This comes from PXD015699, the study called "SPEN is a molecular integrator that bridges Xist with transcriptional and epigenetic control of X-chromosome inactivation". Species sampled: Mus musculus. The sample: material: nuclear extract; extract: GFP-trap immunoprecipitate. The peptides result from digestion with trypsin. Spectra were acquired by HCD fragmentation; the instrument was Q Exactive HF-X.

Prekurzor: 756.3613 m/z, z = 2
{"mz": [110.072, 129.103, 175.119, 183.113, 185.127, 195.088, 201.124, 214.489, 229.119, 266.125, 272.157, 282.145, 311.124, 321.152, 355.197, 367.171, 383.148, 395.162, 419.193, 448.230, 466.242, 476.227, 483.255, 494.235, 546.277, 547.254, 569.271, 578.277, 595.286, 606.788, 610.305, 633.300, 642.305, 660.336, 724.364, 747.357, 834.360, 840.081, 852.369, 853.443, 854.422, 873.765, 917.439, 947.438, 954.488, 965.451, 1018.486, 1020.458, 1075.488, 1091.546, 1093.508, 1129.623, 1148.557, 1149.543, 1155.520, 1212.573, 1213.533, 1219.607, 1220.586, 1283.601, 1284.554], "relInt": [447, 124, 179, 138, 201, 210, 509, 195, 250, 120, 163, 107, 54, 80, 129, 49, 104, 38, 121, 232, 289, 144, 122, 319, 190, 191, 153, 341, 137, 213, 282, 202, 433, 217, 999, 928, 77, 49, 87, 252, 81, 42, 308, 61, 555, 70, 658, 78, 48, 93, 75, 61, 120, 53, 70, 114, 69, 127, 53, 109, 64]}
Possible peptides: {"EVAGHTEQLQM[Oxidation]SR[Label:13C(6)15N(4)]": 0.99}
Modifications: oxidation on M11 and a heavy SILAC label on R13; Elemental formula: C54[13C]6H100N16[15N]4O23S; Monoisotopic mass: 1510.7074 Da; Intensity explained: 81%; Bonds covered: 10 of 12; Neutral mass: 1510.708 Da
Ions assigned: 724.364 -> p-64^2 | 747.357 -> p-18^2 | 1018.486 -> y8 | 954.488 -> y8-64 | 201.124 -> a2 | 110.072 -> immonium H | 642.305 -> y11^2 | 578.277 -> y9^2 | 494.235 -> b5 | 917.439 -> y7 | 466.242 -> a5 | 610.305 -> y11-64^2 | 853.443 -> y7-64 | 229.119 -> b2 | 660.336 -> y5 | 606.788 -> y10^2 | 195.088 -> int(GH) | 633.300 -> y11-18^2 | 185.127 -> y1 | 547.254 -> y4 | 546.277 -> y9-64^2 | 272.157 -> y2 | 569.271 -> y9-18^2 | 476.227 -> b5-18 | 595.286 -> b6 | 355.197 -> y3-64 | 1219.607 -> y11-64 | 483.255 -> y4-64 | 419.193 -> y3 | 266.125 -> int(AGH) | 1212.573 -> y10 | 1283.601 -> y11 | 282.145 -> b3-18 | 1091.546 -> y9-64 | 367.171 -> int(AGHT)